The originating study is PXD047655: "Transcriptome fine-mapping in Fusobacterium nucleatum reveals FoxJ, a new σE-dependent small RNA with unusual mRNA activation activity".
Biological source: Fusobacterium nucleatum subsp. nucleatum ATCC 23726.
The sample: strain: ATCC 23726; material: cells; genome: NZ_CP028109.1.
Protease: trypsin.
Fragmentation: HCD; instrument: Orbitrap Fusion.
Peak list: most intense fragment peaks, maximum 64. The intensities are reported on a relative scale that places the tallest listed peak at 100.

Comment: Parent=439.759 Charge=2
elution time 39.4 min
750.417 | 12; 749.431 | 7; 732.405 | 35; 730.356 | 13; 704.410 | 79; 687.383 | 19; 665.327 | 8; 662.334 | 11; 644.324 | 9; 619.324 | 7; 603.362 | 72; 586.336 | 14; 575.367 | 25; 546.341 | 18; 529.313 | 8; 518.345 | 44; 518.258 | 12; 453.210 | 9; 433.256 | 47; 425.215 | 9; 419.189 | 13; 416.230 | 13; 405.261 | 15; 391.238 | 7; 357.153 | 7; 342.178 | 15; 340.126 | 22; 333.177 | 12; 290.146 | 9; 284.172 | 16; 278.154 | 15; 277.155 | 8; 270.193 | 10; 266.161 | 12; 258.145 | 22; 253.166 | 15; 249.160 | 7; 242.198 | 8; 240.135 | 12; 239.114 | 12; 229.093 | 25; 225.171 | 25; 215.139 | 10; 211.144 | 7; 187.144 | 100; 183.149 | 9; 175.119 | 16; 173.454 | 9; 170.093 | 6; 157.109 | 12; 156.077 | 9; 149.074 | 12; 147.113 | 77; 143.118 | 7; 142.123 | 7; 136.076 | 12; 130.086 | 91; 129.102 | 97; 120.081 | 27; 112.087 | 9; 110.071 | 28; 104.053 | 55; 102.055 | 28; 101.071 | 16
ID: RIYLGEK, probability 0.99
Formula: C40H67N11O11; Matched intensity: 54%; Cleavages seen: 5 of 6; Species: Fusobacterium nucleatum; Neutral mass: 877.503 Da; Stretches of unproven order: R1-I2
Annotated peaks:
- 129.102: y1-H2O
- 130.086: y1-NH3
- 704.410: a6
- 147.113: y1
- 603.362: b5
- 433.256: b3
- 518.345: a4
- 732.405: b6
- 102.055: imm(E)
- 575.367: a5
- 258.145: y2-H2O
- 546.341: b4
- 253.166: b2-NH3
- 405.261: a3
- 586.336: b5-NH3
- 416.230: b3-NH3
- 136.076: imm(Y)
- 333.177: y3
- 270.193: b2
- 112.087: imm(R-NH3)
- 242.198: a2
- 529.313: b4-NH3